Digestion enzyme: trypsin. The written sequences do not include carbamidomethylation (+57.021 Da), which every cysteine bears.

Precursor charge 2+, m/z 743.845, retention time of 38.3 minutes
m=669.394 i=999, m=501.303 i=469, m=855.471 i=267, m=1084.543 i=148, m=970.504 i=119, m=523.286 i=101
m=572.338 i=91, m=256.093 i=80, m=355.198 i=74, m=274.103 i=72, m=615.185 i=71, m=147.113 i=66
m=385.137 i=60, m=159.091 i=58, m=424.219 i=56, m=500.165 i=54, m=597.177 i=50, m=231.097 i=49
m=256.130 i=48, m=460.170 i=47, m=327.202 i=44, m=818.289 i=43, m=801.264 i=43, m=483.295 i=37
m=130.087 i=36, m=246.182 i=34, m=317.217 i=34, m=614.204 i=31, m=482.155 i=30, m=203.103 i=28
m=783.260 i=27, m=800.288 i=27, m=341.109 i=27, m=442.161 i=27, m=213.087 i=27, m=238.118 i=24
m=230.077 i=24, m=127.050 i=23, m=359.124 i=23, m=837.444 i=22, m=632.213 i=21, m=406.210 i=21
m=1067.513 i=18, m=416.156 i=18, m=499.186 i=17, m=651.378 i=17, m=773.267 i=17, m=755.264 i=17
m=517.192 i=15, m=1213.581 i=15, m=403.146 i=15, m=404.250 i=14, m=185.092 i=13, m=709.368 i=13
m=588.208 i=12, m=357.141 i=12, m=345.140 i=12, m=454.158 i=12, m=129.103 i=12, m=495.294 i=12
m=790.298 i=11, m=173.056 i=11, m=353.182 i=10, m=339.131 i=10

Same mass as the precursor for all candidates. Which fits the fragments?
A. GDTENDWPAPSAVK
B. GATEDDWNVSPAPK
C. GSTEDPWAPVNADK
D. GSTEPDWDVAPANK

The peptide is GDTENDWPAPSAVK (A).

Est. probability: 0.99
Peaks accounted for: 669.394 y7; 501.303 y5; 855.471 y8; 1084.543 y10; 970.504 y9; 523.286 internal PAPSAV; 572.338 y6; 256.093 b3-H2O; 355.198 internal PSAV; 274.103 b3; 615.185 b6-NH3; 147.113 y1; 385.137 b4-H2O; 159.091 W immonium; 424.219 internal PAPSA; 500.165 b5-NH3; 231.097 internal TE; 256.130 internal APS; 460.170 internal DTEN; 818.289 b7; 801.264 b7-NH3; 483.295 y5-H2O; 130.087 y1-NH3; 246.182 y2; 317.217 y3; 614.204 b6-H2O; 203.103 internal TE-CO; 800.288 b7-H2O; 213.087 internal TE-H2O; 238.118 internal APS-H2O; 230.077 internal ND; 632.213 b6; 1067.513 y10-NH3; 416.156 internal NDW; 651.378 y7-H2O; 517.192 b5; 1213.581 y11; 403.146 b4; 404.250 y4; 185.092 internal PS; 345.140 internal TEN; 129.103 y1-H2O; 790.298 a7; 173.056 b2; 353.182 internal PAPS